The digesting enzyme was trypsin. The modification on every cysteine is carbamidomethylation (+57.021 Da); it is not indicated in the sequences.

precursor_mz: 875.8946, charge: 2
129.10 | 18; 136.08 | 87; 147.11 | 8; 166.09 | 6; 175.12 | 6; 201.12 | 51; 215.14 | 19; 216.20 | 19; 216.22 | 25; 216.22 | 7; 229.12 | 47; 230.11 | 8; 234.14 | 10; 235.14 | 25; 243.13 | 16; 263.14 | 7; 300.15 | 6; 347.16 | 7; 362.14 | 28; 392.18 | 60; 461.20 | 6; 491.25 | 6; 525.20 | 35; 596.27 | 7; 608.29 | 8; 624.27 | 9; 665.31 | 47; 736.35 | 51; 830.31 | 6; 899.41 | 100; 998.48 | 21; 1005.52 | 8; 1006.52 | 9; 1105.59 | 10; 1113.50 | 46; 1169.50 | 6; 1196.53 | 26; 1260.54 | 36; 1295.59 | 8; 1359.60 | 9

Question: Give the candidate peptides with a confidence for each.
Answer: DIYVM[Oxidation]DVYAGSSEASK
Confidence: 99%

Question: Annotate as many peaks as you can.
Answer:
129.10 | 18 y1-H2O; 136.08 | 87 imm. Y; 147.11 | 8 y1; 166.09 | 6 ?; 175.12 | 6 ?; 201.12 | 51 a2; 215.14 | 19 ?; 216.20 | 19 ?; 216.22 | 25 ?; 216.22 | 7 ?; 229.12 | 47 b2; 230.11 | 8 ?; 234.14 | 10 y2; 235.14 | 25 internal YV-CO; 243.13 | 16 ?; 263.14 | 7 internal YV; 300.15 | 6 ?; 347.16 | 7 ?; 362.14 | 28 internal VM[Oxidation]D; 392.18 | 60 b3; 461.20 | 6 internal VM[Oxidation]DV; 491.25 | 6 b4; 525.20 | 35 internal YVM[Oxidation]D; 596.27 | 7 ?; 608.29 | 8 y6; 624.27 | 9 ?; 665.31 | 47 y7; 736.35 | 51 y8; 830.31 | 6 ?; 899.41 | 100 y9; 998.48 | 21 y10; 1005.52 | 8 ?; 1006.52 | 9 ?; 1105.59 | 10 ?; 1113.50 | 46 y11; 1169.50 | 6 ?; 1196.53 | 26 y12-CH4SO; 1260.54 | 36 y12; 1295.59 | 8 ?; 1359.60 | 9 y13

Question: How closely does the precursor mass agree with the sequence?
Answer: m/z (calc) = 875.8956; error = -1.2 ppm.

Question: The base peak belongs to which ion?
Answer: That's y9 at m/z 899.41, in other words the last 9 residues (YAGSSEASK), charge 1+.

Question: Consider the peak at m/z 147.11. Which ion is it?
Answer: m/z 147.11: y1, the last residue (K), charge 1+.